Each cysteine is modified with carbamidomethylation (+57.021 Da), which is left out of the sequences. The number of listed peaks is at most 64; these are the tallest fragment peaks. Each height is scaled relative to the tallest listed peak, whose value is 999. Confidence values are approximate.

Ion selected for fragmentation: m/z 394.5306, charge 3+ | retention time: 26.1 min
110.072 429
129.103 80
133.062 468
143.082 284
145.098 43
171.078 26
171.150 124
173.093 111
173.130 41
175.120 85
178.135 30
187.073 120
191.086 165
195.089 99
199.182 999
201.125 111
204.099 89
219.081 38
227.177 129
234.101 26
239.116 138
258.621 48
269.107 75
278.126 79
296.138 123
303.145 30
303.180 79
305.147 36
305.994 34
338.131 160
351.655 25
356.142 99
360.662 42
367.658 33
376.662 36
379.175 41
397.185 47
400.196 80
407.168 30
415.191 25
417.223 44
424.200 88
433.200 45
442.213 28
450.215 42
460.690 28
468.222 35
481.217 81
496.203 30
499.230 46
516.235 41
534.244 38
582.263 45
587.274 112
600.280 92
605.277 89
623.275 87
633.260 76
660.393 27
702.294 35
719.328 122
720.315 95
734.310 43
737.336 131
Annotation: 133.062 y_1, 204.099 y_2, 305.147 y_3, 442.213 y_4, 499.230 y_5, 600.280 y_6, 737.336 y_7, 227.177 b_2, 187.073 y_2-NH3, 424.200 y_4-H2O, 481.217 y_5-H2O, 582.263 y_6-H2O, 719.328 y_7-H2O, 720.315 y_7-NH3, 360.662 y_7-NH3++, 199.182 a_2, 145.098 internal TA-CO, 173.093 internal TA, 173.130 internal LS-CO, 191.086 internal SM-CO, 195.089 internal GH, 201.125 internal LS, 219.081 internal SM, 239.116 internal HT, 269.107 internal MH, 278.126 internal HTG-H2O, 296.138 internal HTG, 338.131 internal SMH-H2O, 356.142 internal SMH, 397.185 internal TGHT, 433.200 internal HTGH, 110.072 immonium H
ID: LLSMHTGHTAN
How sure: near certain, 99%
Also possible: -
PTMs: none
Explained intensity: 71%
Cleavages seen: 8 of 10

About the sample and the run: Taxonomy: Homo sapiens. Fragmented by HCD.